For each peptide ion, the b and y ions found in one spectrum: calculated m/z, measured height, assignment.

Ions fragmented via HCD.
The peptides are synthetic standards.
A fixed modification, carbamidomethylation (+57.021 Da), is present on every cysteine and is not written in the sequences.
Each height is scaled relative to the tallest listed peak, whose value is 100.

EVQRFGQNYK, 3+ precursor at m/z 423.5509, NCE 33
147.113	82	y1+
229.118	3	b2+
310.176	67	y2+
357.177	5	b3+
378.687	2	y6++
424.219	41	y3+
456.738	100	y7++
520.767	90	y8++
552.278	11	y4+
570.301	13	y9++
609.299	41	y5+
756.367	15	y6+
845.426	1	b7+
912.469	3	y7+

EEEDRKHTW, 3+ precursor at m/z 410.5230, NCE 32
205.097	100	y1+
306.145	75	y2+
364.204	22	y5++
421.717	17	y6++
462.712	19	b7++
486.238	45	y7++
513.236	23	b8++
659.263	16	b5+

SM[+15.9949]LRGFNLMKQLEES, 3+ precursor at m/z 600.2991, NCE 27
106.050	84	y1+
235.075	7	b2+
235.092	23	y2+
252.634	1	b4++
348.159	2	b3+
354.679	3	b6++
364.135	5	y3+
411.700	33	b7++
468.242	29	b8++
477.219	2	y4+
489.252	2	y8++
504.260	8	b4+
533.762	4	b9++
561.281	4	b5+
597.810	7	b10++
661.839	38	b11++
708.350	22	b6+
718.381	49	b12++
726.369	11	y12++
733.373	29	y6+
782.902	100	b13++
782.911	100	y13++
822.393	44	b7+
847.424	50	b14++
864.413	23	y7+
935.477	34	b8+
977.497	4	y8+
1066.517	47	b9+
1194.612	6	b10+

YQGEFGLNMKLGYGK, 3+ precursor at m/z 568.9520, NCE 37
147.113	71	y1+
204.134	84	y2+
292.129	49	b2+
367.198	33	y3+
424.219	100	y4+
455.744	9	y8++
512.286	9	y9++
537.303	94	y5+
540.797	40	y10++
614.331	49	y11++
665.398	66	y6+
707.363	13	y13++
796.439	55	y7+
910.482	93	y8+
1023.566	12	y9+
1080.587	50	y10+
1227.655	24	y11+